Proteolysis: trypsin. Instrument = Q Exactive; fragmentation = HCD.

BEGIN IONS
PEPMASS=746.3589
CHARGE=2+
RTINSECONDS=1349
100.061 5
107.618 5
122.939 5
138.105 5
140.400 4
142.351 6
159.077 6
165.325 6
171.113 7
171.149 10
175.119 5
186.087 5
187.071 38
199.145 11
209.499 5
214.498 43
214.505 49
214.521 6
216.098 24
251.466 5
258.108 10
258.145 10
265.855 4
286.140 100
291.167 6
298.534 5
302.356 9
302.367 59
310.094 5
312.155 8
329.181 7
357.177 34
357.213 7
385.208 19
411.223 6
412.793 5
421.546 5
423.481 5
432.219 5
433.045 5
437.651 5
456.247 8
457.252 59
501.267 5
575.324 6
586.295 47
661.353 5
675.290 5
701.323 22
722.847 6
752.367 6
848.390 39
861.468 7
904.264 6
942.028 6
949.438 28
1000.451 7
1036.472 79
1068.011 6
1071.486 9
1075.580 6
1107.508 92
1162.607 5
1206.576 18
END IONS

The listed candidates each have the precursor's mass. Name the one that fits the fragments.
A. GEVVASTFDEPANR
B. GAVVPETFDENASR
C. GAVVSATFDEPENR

Chosen: A (GEVVASTFDEPANR). Series b and y, matched ions: 13 for A, 1 for B and 1 for C.

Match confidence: 99%
Ion assignments:
286.140 b3
1107.508 y10
1036.472 y9
457.252 y4
586.295 y5
848.390 y7
187.071 b2
949.438 y8
701.323 y6
385.208 b4
1206.576 y11
199.145 internal-VV
171.149 internal-VV-CO
258.145 a3
456.247 b5
357.213 a4
171.113 internal-VA
159.077 a2
175.119 y1
186.087 internal-AN